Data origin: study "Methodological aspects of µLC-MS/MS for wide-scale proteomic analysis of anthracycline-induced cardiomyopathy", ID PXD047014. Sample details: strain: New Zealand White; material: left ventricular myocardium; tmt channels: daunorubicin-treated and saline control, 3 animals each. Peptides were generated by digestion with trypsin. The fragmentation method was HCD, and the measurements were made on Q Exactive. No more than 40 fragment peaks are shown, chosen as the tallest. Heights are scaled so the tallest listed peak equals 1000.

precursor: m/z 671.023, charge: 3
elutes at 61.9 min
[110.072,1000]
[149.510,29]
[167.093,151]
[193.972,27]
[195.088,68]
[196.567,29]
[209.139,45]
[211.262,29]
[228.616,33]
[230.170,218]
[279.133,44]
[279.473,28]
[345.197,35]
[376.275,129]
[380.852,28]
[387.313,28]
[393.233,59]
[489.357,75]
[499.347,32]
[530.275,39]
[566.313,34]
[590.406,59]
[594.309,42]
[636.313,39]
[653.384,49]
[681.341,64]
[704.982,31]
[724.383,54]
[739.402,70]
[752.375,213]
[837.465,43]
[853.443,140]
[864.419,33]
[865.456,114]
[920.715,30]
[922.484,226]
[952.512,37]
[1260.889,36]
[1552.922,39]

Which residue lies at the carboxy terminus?
K, that is, lysine.

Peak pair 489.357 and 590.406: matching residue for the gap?
Subtraction gives 101.049, which matches the residue mass of threonine (T) (101.048).

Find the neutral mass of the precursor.
2010.047 Da [(m/z − 1.00728) × 3].

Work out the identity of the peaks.
y_1 +K[TMT6plex]	376.275
y_2 +I	489.357
y_3 +T	590.406
y_4 +C[Methylthio]	739.402
y_5 +N	853.443
y_6 +V	952.512
b_1 +[TMT6plex]-Y	393.233
b_3 +SN	594.309
b_4 +S	681.341
b_5 +A	752.375
b_6 +L	865.456
b_7 +G	922.484
b_8^2+ +H	530.275
a_3	566.313
a_5	724.383
a_6	837.465
internal GH-28	167.093
internal GH	195.088
immonium H	110.072
whole tag	230.170

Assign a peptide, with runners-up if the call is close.
[TMT6plex]-YSNSALGHVNC[Methylthio]TIK[TMT6plex]
How sure: very strong
Other candidates: none close

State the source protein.
Reticulon (RTN4, G1T2I5), residues 1009 to 1022.